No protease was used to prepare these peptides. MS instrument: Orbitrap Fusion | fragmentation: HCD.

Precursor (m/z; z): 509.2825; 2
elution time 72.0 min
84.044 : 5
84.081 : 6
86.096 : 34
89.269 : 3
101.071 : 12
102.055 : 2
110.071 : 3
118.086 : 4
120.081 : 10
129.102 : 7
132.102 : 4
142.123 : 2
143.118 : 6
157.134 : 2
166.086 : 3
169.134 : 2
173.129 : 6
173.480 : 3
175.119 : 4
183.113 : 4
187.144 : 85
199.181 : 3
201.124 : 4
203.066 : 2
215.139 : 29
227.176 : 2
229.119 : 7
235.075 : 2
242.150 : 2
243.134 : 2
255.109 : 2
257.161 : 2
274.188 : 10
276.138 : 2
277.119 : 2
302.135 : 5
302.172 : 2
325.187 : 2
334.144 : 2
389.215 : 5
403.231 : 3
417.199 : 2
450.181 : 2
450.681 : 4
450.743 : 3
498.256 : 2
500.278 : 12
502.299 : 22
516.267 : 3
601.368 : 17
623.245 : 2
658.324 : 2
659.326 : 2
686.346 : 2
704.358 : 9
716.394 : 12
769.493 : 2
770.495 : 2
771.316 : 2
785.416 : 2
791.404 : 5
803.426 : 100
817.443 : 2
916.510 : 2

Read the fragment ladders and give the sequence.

Precursor neutral mass is 1016.550 Da (m/z 509.2825, charge state 2+).

y series (read from the C-terminus; start 19.018, water plus a proton):
y1 118.086: +99.068 = V
y2 274.188: +156.102 = R
y3 389.215: +115.027 = D
y4 502.299: +113.084 = L/I
y5 601.368: +99.069 = V
y6 716.394: +115.026 = D
y7 803.426: +87.032 = S
y8 916.510: +113.084 = L/I
Last y ion to whole peptide (MH+): 101.05 = T

For the b series, read from the N-terminus and start from a proton (1.007):
b2 215.139: +214.132 = possibly L/I + T (order not shown)
b3 302.172: +87.033 = S
b4 417.199: +115.027 = D
b5 516.267: +99.068 = V

The sequence assigned to this spectrum is TLSDVLDRV, and its computed mass is 1016.550 Da. The ladders do not distinguish L from I.

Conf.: 99%
Labelled peaks:
y(1) +V: 118.086
y(2) +R: 274.188
y(3) +D: 389.215
y(4) +L: 502.299
y(5) +V: 601.368
y(6) +D: 716.394
y(7) +S: 803.426
y(8) +L: 916.510
b(2) +TL: 215.139
b(3) +S: 302.172
b(4) +D: 417.199
b(5) +V: 516.267
b(8)²⁺ +LDR: 450.743
y(2)-NH3: 257.161
y(7)-H2O: 785.416
b(5)-H2O: 498.256
a(2): 187.144
p-H2O²⁺: 500.278
LS-CO internal: 173.129
LS-H2O internal: 183.113
LS internal: 201.124
SD internal: 203.066
LD internal: 229.119
SDV internal: 302.135
immonium L/I: 86.096